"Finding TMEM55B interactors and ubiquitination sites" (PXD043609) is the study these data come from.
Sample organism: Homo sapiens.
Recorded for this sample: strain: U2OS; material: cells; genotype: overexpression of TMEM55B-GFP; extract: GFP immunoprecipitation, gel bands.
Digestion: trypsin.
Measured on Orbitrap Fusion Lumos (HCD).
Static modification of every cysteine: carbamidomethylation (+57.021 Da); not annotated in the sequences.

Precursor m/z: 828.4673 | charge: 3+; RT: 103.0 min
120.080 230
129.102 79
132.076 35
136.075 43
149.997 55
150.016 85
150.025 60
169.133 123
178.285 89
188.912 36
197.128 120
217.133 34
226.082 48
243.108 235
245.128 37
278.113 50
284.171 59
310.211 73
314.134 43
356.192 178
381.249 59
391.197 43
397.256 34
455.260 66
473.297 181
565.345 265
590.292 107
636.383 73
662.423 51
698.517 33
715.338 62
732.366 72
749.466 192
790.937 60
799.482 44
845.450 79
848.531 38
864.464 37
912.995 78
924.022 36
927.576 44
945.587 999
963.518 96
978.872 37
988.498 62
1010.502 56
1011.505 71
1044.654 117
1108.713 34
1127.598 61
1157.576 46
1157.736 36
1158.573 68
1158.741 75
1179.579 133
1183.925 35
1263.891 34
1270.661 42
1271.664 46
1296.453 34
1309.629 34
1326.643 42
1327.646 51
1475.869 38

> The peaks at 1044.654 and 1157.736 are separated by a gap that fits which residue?
The spacing of 113.082 matches leucine or isoleucine (L/I), whose residue mass is 113.084.

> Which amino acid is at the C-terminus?
It is lysine (K).

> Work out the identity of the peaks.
{"y2 +HK": 284.171, "y3 +L": 397.256, "y5 +PA": 565.345, "y6 +A": 636.383, "y7 +L": 749.466, "y8 +V": 848.531, "y9 +P": 945.587, "y9^2": 473.297, "y10 +V": 1044.654, "y11 +L": 1157.736, "y14 +NGF": 1475.869, "b2 +NQ": 243.108, "b3 +L": 356.192, "b4 +V": 455.260, "b6 +NY": 732.366, "b7 +I": 845.450, "b10 +YNG": 1179.579, "b11 +F": 1326.643, "y1-H2O": 129.102, "b2-NH3": 226.082, "b6-NH3": 715.338, "b11-NH3": 1309.629, "internal VP-CO": 169.133, "internal VP": 197.128, "internal NY": 278.113, "internal LVP": 310.211, "internal PVLA": 381.249, "internal NYI": 391.197, "imm(F)": 120.080, "imm(Y)": 136.075, "b11 isotope": 1327.646}

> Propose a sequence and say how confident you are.
NQLVNYIYNGFLVPVLAPALHK (99%)

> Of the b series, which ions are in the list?
b2, b3, b4, b6, b7, b10 and b11.

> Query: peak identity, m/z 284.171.
Ion y2 is the peak at m/z 284.171: the last 2 residues (HK), charge 1+.

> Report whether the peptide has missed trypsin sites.
No, none.

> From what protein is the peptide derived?
FHF complex subunit HOOK-interacting protein 1A (FHIP1A, Q05DH4), residues 305 to 326.